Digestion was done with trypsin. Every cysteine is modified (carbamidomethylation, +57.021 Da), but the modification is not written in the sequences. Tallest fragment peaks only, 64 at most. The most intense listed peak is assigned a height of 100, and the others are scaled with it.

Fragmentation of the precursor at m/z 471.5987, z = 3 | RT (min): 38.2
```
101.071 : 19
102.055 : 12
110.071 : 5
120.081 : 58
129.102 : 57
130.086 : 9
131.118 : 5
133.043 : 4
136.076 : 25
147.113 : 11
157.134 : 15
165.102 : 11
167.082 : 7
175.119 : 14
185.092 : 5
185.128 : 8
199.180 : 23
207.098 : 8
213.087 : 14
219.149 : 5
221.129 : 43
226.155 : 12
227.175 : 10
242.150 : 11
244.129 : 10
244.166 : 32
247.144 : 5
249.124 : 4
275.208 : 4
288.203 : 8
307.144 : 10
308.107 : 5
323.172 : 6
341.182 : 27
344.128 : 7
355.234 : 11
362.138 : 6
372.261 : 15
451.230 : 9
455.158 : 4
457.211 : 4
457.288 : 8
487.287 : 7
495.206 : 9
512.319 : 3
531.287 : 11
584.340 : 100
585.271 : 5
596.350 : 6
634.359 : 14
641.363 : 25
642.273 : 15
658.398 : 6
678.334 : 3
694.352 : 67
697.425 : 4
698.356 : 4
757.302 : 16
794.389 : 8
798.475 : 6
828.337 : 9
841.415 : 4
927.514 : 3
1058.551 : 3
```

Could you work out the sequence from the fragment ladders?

The 3+ precursor ion, m/z 471.5987, has neutral mass 1411.774 Da.

Beginning at water plus a proton (19.018), read the y ions from the C-terminus:
y1 147.113: +128.095 = K
y2 244.166: +97.053 = P
y3 372.261: +128.095 = K
y4 487.287: +115.026 = D
y5 584.340: +97.053 = P
y6 697.425: +113.085 = L/I
y7 798.475: +101.050 = T
y8 927.514: +129.039 = E
y9 1058.551: +131.037 = M
Last y ion to whole peptide (MH+): 354.23 = an open gap

Take a proton (1.007) as the start and read the b series from the N-terminus:
b2 227.175: +226.168 = maybe L/I + L/I
b3 355.234: +128.059 = Q

The steps fix [gap 226.168]QMETLPDKPK, where a mass stands for residues that they leave open. I and L are not distinguished.

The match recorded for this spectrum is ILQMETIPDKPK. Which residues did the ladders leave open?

226.168: IL, 226.168 by calculation
Peptide mass: 1411.774 Da (calculated).

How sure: 99%
Matched peaks:
| m/z | ion |
|---|---|
| 101.071 | immonium Q |
| 102.055 | immonium E |
| 129.102 | y1-18 |
| 130.086 | y1-17 |
| 147.113 | y1 |
| 199.180 | a2 |
| 226.155 | y2-18 |
| 227.175 | b2 |
| 244.166 | y2 |
| 341.182 | PDK internal |
| 344.128 | MET-18 internal |
| 355.234 | b3 |
| 362.138 | MET internal |
| 372.261 | y3 |
| 487.287 | y4 |
| 584.340 | y5 |
| 697.425 | y6 |
| 698.356 | b6-18 |
| 798.475 | y7 |
| 927.514 | y8 |
| 1058.551 | y9 |